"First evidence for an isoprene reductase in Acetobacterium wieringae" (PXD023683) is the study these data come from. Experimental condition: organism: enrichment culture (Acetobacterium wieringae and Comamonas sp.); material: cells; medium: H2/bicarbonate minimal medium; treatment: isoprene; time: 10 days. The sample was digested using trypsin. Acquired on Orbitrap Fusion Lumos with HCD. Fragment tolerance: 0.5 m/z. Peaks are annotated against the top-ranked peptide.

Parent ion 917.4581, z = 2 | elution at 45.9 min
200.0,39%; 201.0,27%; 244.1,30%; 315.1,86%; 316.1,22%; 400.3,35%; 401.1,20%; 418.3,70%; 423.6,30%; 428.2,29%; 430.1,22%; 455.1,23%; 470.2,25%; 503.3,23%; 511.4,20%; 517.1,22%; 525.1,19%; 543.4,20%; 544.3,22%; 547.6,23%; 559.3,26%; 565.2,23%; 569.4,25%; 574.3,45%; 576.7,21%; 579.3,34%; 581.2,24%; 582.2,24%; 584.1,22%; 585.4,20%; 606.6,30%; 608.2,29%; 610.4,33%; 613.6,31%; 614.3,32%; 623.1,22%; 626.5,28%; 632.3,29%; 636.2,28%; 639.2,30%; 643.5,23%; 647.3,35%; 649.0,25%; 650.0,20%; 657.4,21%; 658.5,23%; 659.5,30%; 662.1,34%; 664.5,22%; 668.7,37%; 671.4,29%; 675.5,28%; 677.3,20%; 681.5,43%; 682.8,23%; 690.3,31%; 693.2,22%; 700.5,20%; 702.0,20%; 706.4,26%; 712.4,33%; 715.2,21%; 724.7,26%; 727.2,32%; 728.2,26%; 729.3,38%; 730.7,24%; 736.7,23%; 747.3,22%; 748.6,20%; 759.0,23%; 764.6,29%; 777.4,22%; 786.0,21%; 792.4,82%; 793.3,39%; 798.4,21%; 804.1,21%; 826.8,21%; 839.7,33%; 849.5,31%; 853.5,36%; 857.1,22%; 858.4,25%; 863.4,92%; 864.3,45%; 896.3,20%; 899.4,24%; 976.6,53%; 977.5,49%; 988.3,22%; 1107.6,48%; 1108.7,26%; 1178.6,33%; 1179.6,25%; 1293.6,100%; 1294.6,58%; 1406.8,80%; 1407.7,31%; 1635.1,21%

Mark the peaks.
y4 (418.3) | y5 (517.1) | y6 (574.3) | y8 (792.4) | y9 (863.4) | y10 (976.6) | y11 (1107.6) | y12 (1178.6) | y13 (1293.6) | y13^2 (647.3) | y14 (1406.8) | b2 (200.0) | b3 (315.1) | b4 (428.2) | b7 (727.2) | b8 (858.4) | b6-NH3 (639.2) | y8 M+1 (793.3) | y9 M+1 (864.3) | y11 M+1 (1108.7) | y12 M+1 (1179.6) | y13 M+1 (1294.6) | y14 M+1 (1407.7)

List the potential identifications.
AQDILDAMIASMGVVGDK - 99%

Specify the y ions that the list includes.
y4, y5, y6, y8, y9, y10, y11, y12, y13 and y14.

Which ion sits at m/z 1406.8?
Ion y14 is the peak at m/z 1406.8: the last 14 residues (LDAMIASMGVVGDK), charge 1+.

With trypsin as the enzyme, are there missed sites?
Zero.